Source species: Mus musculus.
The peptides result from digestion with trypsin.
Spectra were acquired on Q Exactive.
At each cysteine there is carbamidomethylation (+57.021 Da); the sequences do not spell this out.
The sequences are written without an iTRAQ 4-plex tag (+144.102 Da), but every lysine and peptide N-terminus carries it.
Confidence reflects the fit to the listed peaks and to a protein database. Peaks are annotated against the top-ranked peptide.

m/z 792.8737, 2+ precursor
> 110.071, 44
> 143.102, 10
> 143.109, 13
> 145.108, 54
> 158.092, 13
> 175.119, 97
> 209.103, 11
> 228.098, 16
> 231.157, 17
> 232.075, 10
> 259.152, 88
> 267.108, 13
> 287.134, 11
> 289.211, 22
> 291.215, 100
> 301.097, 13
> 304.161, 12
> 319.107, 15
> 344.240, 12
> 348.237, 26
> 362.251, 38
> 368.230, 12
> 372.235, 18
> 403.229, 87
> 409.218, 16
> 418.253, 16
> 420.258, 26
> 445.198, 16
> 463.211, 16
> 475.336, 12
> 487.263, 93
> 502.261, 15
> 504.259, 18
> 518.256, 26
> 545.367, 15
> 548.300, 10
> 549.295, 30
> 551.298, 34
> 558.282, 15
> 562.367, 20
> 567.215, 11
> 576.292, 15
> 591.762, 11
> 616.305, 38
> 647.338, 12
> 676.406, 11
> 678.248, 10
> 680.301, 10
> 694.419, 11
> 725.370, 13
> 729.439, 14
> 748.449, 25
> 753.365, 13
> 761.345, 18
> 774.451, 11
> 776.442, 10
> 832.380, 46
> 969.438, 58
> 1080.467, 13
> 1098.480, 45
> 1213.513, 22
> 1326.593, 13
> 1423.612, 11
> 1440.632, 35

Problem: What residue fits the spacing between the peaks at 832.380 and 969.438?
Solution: Delta = 137.058; match: histidine (H) (residue mass 137.059).

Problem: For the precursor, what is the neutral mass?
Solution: In daltons, 1583.733, from (m/z − 1.00728) × 2.

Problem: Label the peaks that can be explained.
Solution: 175.119 y1+, 487.263 b3+, 259.152 b1+, 403.229 y3+, 969.438 y8+, 145.108 tag ion, 832.380 y7+, 1098.480 y9+, 110.071 imm(H), 616.305 b4+, 518.256 y4+, 1213.513 y10+, 372.235 b2+, 761.345 y6+, 231.157 a1+, 1326.593 y11+, 1080.467 y9-H2O+, 158.092 y1-NH3+, 753.365 b5+, 267.108 internal EH, 725.370 a5+, 304.161 y2+, 344.240 a2+, 591.762 b9++, 287.134 y2-NH3+, 209.103 internal HA

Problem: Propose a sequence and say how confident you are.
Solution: NIDEHANEDVER 99%

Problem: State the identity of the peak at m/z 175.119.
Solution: That peak, m/z 175.119, is y1+: the last residue (R), charge 1+.

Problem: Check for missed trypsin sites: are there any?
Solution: Zero.

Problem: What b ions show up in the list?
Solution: b1, b2, b3, b4, b5 and b9.

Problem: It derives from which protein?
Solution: Ras-related protein Rab-10 (Rab10, P61027), residues 106 to 117.